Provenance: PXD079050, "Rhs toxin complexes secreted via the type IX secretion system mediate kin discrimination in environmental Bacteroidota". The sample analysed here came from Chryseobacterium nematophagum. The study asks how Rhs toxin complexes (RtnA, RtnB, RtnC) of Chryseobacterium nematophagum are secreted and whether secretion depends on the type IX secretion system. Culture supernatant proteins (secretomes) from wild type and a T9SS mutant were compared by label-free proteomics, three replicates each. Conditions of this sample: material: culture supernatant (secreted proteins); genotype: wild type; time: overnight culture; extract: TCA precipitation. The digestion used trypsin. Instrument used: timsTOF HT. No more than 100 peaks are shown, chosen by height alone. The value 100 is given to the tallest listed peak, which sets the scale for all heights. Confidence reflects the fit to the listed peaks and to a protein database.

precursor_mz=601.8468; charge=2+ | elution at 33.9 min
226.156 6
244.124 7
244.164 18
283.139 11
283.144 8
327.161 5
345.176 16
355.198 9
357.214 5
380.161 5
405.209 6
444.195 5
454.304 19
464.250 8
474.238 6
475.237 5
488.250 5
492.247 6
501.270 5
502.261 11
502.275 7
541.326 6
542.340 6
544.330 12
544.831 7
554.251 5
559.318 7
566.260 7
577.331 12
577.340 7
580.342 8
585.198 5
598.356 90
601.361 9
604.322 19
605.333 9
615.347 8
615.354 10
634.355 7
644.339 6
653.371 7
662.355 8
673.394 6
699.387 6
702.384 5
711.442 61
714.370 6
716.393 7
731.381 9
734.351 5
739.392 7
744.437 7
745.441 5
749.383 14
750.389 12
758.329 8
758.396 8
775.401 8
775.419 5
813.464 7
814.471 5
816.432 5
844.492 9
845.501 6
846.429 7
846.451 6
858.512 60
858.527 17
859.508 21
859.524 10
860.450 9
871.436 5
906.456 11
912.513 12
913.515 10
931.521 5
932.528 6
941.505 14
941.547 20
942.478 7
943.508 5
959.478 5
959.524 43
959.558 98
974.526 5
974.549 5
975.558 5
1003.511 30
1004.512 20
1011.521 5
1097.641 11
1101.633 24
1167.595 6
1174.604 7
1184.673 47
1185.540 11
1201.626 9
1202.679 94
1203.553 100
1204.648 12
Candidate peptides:
  DKTFLGSPIPK (confidence 99%)
Modifications: none
Molecular formula: C56H91N13O16
Theoretical neutral mass: 1201.6707 Da
Precursor mass error: +7.0 ppm
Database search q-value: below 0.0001
Protein's organism: Chryseobacterium nematophagum
Neutral mass: 1201.679 Da
Order not fixed by the main ion series: P10-K11
Identified fragments: y2 at 244.164, y4 at 454.304, y5 at 541.326, y6 at 598.356, y7 at 711.442, y8 at 858.512, y9 at 959.558, y10^2 at 544.330, b3 at 345.176, b4 at 492.247, b5 at 605.333, b6 at 662.355, b7 at 749.383, b8 at 846.429, b9 at 959.524, y2-18 at 226.156, y6-18 at 580.342, y9-18 at 941.547, b3-18 at 327.161, b4-18 at 474.238, b6-18 at 644.339, b7-18 at 731.381, b9-18 at 941.505, b9-17 at 942.478, a4 at 464.250, a5 at 577.331, a6 at 634.355, a9 at 931.521, parent at 1202.679, internal LGSP at 355.198, y10^2+i at 544.831, b7+i at 750.389, y8+i at 859.508, a9+i at 932.528